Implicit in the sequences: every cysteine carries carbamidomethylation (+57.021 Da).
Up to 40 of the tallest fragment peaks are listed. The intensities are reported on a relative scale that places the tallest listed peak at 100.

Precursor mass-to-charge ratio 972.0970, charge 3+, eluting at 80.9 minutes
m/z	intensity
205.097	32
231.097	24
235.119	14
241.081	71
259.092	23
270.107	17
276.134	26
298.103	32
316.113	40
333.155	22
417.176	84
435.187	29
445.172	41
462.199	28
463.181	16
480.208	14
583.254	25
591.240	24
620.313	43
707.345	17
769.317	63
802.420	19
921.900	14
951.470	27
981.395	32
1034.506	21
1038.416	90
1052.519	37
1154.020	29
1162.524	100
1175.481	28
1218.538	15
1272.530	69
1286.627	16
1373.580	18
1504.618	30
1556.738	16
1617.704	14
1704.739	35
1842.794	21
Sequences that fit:
1. EEGFQPGGASLHSIMTPHGPDGECFEK (prob. 0.99)
Modified residues: only the fixed ones; Formula: C125H184N34O43S2; Precursor error: -0.2 ppm; Intensity explained: 74%; Cleavages seen: 14 of 26; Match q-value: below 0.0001; Protein: Homogentisate 1,2-dioxygenase (hgd, A0A8C4HIJ2); Taxon: Dicentrarchus labrax; Observed mass: 2913.269 Da
Explained peaks: 205.097 (int. GF); 231.097 (a2); 235.119 (int. PH); 241.081 (b2-H2O); 259.092 (b2); 270.107 (int. GPD); 276.134 (int. FQ); 298.103 (b3-H2O); 316.113 (b3); 333.155 (int. GFQ); 435.187 (a4); 445.172 (b4-H2O); 462.199 (int. EGFQ); 463.181 (b4); 583.254 (y4); 591.240 (b5); 769.317 (y6); 981.395 (y8); 1038.416 (y9); 1154.020 (y22-NH3^2+); 1162.524 (y22^2+); 1175.481 (y10); 1272.530 (y11); 1373.580 (y12); 1504.618 (y13); 1617.704 (y14); 1704.739 (y15)

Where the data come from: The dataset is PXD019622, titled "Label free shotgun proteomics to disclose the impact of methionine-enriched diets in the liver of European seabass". Sampled organism(s): Dicentrarchus labrax. Recorded for this sample: material: liver; time: 85 days of feeding. Peptides were generated by digestion with trypsin. The peptides were measured on Q Exactive.